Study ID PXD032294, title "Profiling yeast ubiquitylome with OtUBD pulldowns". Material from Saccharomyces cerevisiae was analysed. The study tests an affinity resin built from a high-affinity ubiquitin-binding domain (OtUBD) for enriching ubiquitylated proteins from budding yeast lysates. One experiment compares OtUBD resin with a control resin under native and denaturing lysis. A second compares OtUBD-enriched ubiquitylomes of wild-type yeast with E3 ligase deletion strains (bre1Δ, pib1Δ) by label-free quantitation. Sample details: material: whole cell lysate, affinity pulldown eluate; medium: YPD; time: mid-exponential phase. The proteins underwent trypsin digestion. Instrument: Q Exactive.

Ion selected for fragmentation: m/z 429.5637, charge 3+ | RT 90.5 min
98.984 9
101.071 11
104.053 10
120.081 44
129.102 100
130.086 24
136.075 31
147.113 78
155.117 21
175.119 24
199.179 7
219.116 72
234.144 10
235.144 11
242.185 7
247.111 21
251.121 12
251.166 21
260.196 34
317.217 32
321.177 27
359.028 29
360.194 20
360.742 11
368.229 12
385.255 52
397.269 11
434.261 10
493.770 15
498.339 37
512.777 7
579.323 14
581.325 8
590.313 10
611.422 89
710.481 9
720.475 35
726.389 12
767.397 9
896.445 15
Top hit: VYKEWFISSK
Estimated probability: 0.99
Molecular formula: C63H91N13O16; Mass error: -1.1 ppm; Explained intensity: 37%; Cleavages seen: 8 of 9; Taxon: Saccharomyces cerevisiae; Order not shown by the fragments: V1-Y2
Peak identities:
- y1, 147.113
- y2, 234.144
- y3, 321.177
- y4, 434.261
- y5, 581.325
- y6, 767.397
- y7, 896.445
- y8^2+, 512.777
- y1-H2O, 129.102
- y1-NH3, 130.086
- a2, 235.144
- imm. F, 120.081
- imm. Y, 136.075
Apparently also in the isolation window: M[Oxidation]VLIPIR (2+), giving y1 175.119, b2 247.111, b3 360.194, y3 385.255, y4 498.339, y5 611.422